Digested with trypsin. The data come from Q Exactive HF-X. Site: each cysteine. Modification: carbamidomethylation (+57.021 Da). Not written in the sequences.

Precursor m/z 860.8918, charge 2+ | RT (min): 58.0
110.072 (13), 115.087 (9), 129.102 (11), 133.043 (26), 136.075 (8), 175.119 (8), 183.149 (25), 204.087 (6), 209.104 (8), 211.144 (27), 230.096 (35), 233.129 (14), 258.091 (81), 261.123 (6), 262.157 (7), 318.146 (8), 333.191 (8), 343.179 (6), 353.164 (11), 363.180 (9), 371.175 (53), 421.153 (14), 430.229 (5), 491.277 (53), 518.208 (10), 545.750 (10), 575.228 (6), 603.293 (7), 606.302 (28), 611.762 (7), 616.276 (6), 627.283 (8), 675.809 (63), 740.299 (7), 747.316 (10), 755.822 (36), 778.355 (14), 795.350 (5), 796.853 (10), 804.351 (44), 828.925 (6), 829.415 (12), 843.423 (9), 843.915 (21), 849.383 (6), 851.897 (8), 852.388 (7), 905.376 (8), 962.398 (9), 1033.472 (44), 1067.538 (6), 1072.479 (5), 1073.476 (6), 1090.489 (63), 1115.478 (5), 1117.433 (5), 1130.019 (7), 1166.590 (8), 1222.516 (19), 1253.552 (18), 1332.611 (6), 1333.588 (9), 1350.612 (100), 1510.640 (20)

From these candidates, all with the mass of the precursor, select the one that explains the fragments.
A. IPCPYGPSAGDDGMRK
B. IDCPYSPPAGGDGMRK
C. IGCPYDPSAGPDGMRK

Choice A, IPCPYGPSAGDDGMRK.

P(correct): 0.99
Assigned peaks:
491.28: y4
606.30: y5
778.36: y7
849.38: y8
1033.47: y10
1090.49: y11
545.75: y11^2
1253.55: y12
627.28: y12^2
1350.61: y13
675.81: y13^2
1510.64: y14
755.82: y14^2
804.35: y15^2
211.14: b2
371.18: b3
1115.48: b11
129.10: y1-18
1072.48: y11-18
1073.48: y11-17
1332.61: y13-18
1333.59: y13-17
747.32: y14-17^2
795.35: y15-18^2
353.16: b3-18
183.15: a2
343.18: a3
852.39: precursor-17^2
230.10: internal PC-28
233.13: internal PY-28
258.09: internal PC
261.12: internal PY
318.15: internal PYG
421.15: internal CPY
518.21: internal PCPY
575.23: internal PCPYG
133.04: imm. C(cam)
136.08: imm. Y